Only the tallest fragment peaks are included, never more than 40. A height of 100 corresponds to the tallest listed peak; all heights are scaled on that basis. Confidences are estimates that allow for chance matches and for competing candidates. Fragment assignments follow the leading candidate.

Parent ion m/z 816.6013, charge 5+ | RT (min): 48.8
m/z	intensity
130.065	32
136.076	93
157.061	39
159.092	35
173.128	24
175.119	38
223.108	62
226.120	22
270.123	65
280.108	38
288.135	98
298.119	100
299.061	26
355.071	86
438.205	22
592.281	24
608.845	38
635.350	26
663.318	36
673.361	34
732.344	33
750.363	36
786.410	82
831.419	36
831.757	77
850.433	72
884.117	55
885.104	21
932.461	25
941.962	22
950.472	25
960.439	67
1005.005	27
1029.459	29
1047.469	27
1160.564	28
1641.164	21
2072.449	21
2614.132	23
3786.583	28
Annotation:
- 175.119: y(1)
- 635.350: y(5)
- 608.845: y(10) 2+
- 673.361: y(11) 2+
- 786.410: y(13) 2+
- 1005.005: y(17) 2+
- 831.419: y(21) 3+
- 850.433: y(22) 3+
- 884.117: y(23) 3+
- 298.119: b(2)-H2O
- 960.439: b(8)-H2O
- 1047.469: b(9)-H2O
- 1160.564: b(10)-H2O
- 288.135: a(2)
- 226.120: internal PQ
- 592.281: internal PQTHQ
- 663.318: internal PQTHQA
- 136.076: immonium Y
- 159.092: immonium W
- 831.757: y(21) 3+ isotope
Proposed peptide: EWPQTHQASISYTGPTERPPNEPEETPVQRPSLYR picked at isotope +1
Posterior probability: 0.90
Calculated mass: 4076.9617 Da | Species: Homo sapiens | Neutral mass: 4077.970 Da (M+1 peak) | Order not fixed by the main ion series: E1-Y12, P15-R18, P19-E22, P23-E24, T26-R30, P31-Y34

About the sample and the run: Derived from Homo sapiens. Peptides were generated by digestion with trypsin. Peptides were fragmented with HCD.